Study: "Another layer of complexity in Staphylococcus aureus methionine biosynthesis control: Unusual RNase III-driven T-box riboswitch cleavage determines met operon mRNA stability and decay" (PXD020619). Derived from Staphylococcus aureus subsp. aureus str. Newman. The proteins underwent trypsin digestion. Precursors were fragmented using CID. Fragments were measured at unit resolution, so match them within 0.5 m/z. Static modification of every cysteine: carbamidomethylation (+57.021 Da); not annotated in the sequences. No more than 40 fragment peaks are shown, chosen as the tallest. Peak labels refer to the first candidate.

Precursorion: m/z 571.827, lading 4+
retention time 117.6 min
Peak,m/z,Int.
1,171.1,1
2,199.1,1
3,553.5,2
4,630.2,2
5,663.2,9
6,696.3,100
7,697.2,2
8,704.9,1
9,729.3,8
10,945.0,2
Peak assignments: {"696.3": "y18+++", "663.2": "y17+++", "729.3": "y19+++", "553.5": "y14+++", "199.1": "b2"}
Possible identities: {"VVVVDDEKPIADILEFNLKK": "90%"}
Elemental formula: C105H174N24O32; Calculated monoisotopic mass: 2283.2726 Da; Matched intensity: 94%; Bond coverage: 4 of 19; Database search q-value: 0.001; Protein: Transcriptional regulatory protein WalR (walR, A6QD57); Protein positions: 5-24; Observed mass: 2283.279 Da